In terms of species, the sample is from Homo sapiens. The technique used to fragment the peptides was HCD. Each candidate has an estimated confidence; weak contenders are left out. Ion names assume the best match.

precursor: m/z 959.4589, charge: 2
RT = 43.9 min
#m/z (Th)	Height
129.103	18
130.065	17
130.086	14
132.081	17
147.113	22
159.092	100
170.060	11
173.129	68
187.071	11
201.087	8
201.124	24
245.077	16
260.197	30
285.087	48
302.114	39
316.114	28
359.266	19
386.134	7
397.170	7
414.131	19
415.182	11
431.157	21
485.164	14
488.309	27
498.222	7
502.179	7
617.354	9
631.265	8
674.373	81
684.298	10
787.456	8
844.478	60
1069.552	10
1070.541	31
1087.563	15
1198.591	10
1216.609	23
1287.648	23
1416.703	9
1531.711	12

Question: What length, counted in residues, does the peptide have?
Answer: A total of 17 residues.

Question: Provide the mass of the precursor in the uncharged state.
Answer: With 1.00728 as the proton mass, (m/z − 1.00728) × 2 = 1916.903 Da.

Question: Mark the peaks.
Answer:
* 129.103 = y1-H2O
* 130.086 = y1-NH3
* 147.113 = y1
* 159.092 = imm(W)
* 173.129 = a2
* 187.071 = int. GE
* 201.087 = int. EA
* 201.124 = b2
* 245.077 = int. DE
* 260.197 = y2
* 302.114 = int. WD
* 316.114 = int. DEA
* 359.266 = y3
* 415.182 = int. GEEV
* 431.157 = int. WDE
* 488.309 = y4
* 617.354 = y5
* 674.373 = y6
* 684.298 = b6-H2O
* 787.456 = y7
* 844.478 = y8
* 1069.552 = y10-H2O
* 1070.541 = y10-NH3
* 1087.563 = y10
* 1198.591 = y11-H2O
* 1216.609 = y11
* 1287.648 = y12
* 1531.711 = y14

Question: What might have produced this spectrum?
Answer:
- TVWDEAEQDGIGEEVLK, very strong

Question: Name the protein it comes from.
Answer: 26S proteasome regulatory subunit 6A (PSMC3, P17980), residues 19 to 35.

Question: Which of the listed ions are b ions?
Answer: b2.